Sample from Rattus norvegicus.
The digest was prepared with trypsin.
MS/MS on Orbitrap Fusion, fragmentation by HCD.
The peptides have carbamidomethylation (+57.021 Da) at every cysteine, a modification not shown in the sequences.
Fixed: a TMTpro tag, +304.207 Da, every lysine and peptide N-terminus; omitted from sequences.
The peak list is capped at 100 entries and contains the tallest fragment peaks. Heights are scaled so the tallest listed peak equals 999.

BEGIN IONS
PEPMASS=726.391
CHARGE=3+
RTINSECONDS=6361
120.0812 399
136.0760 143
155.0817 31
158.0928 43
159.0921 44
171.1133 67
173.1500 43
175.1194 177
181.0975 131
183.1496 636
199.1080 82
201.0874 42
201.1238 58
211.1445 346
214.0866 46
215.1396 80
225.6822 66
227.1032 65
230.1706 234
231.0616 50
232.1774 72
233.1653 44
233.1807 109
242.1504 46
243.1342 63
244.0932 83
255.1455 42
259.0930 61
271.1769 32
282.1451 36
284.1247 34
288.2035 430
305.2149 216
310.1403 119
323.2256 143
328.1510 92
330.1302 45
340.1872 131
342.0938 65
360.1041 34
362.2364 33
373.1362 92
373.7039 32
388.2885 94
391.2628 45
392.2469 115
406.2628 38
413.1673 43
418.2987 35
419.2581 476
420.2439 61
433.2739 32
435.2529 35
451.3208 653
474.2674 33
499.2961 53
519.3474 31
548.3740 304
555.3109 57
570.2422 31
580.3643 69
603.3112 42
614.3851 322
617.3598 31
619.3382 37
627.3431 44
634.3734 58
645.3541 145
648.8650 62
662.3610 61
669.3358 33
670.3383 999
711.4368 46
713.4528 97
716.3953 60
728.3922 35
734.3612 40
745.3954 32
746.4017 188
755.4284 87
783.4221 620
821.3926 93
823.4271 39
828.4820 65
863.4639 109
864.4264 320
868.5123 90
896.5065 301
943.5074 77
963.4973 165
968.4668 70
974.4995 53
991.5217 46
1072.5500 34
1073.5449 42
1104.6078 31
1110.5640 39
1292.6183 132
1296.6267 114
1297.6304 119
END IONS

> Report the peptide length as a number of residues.
16 residues in total.

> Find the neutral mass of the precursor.
M = (m/z − 1.00728) × 3 = 2176.151 Da.

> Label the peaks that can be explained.
y_1+ +R at 175.1194; y_2+ +L at 288.2035; y_4+ +AD at 474.2674; y_5+ +E at 603.3112; y_6+ +I at 716.3953; y_7+ +F at 863.4639; y_8+ +Q at 991.5217; y_9+ +L at 1104.6078; b_1+ +N at 419.2581; b_3+ +PE at 645.3541; b_4+ +T at 746.4017; b_7+ +PTE at 1073.5449; y_1-NH3+ at 158.0928; y_2-NH3+ at 271.1769; y_8-NH3+ at 974.4995; b_3-H2O+ at 627.3431; b_4-H2O+ at 728.3922; a_1+ at 391.2628; a_3+ at 617.3598; int(PET-H2O) at 310.1403; int(PET) at 328.1510; imm. F at 120.0812; cleaved tag at 305.2149

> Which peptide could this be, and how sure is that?
- NPETPTELQFIEADLR	very likely, 90%

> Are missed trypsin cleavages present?
It has none.

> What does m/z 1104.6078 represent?
The ion at m/z 1104.6078 is y_9+, corresponding to the last 9 residues (LQFIEADLR), charge 1+.

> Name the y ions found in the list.
y1, y2, y4, y5, y6, y7, y8 and y9.

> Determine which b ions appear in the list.
b1, b3, b4 and b7.